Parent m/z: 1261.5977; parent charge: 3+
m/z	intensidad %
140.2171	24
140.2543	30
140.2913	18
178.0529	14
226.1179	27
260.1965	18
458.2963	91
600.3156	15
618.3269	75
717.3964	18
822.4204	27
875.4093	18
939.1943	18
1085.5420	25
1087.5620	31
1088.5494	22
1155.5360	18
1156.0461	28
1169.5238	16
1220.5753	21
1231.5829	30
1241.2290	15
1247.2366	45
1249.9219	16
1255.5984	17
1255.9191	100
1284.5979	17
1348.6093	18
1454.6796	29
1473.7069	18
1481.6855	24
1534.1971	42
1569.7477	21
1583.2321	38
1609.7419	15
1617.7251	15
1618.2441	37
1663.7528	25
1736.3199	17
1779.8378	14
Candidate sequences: unidentified
Neutral mass: 3781.771 Da

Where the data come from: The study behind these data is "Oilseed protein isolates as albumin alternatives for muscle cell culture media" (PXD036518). The sample: organism: Brassica napus; material: rapeseed protein isolate; extract: alkaline extraction, acid precipitation, soluble at pH 7.2, ultrafiltration 3 kDa. Proteins were subjected to digestion with trypsin. Which instrument and fragmentation? Orbitrap Exploris 480 and HCD.